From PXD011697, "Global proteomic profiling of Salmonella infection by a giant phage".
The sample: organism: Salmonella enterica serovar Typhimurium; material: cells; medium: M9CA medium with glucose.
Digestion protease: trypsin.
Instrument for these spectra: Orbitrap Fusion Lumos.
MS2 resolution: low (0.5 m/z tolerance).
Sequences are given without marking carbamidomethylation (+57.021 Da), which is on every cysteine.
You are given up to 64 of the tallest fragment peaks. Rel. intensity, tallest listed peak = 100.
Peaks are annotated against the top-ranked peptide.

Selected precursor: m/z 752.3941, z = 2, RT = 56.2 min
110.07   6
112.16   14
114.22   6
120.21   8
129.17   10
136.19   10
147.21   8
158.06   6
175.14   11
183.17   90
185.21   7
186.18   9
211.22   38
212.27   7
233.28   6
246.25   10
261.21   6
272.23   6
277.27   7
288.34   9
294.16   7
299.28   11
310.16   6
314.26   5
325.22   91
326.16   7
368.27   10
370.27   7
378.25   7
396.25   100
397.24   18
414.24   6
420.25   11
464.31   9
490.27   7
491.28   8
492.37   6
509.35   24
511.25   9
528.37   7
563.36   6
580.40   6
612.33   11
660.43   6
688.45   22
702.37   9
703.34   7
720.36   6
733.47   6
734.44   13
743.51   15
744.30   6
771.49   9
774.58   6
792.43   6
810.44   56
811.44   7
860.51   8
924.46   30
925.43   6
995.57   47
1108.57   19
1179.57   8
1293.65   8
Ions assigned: 147.21 [y1+ +K] | 310.16 [y2+ +Y] | 397.24 [y3+ +S] | 511.25 [y4+ +N] | 612.33 [y5+ +T] | 810.44 [y7+ +PT] | 924.46 [y8+ +N] | 995.57 [y9+ +A] | 1108.57 [y10+ +L] | 1179.57 [y11+ +A] | 1293.65 [y12+ +N] | 211.22 [b2+ +(+26)-AI] | 325.22 [b3+ +N] | 396.25 [b4+ +A] | 509.35 [b5+ +L] | 580.40 [b6+ +A] | 129.17 [y1-H2O+] | 792.43 [y7-H2O+] | 378.25 [b4-H2O+] | 491.28 [b5-H2O+] | 563.36 [b6-NH3+] | 774.58 [b8-NH3+] | 183.17 [a2+] | 368.27 [a4+] | 743.51 [precursor-H2O++] | 136.19 [imm Y] | 811.44 [y7+ M+1] | 925.43 [y8+ M+1]
Interpretation: (+26)-AINALANPTTNSYK
P(correct): 80%
Measured neutral mass: 1502.774 Da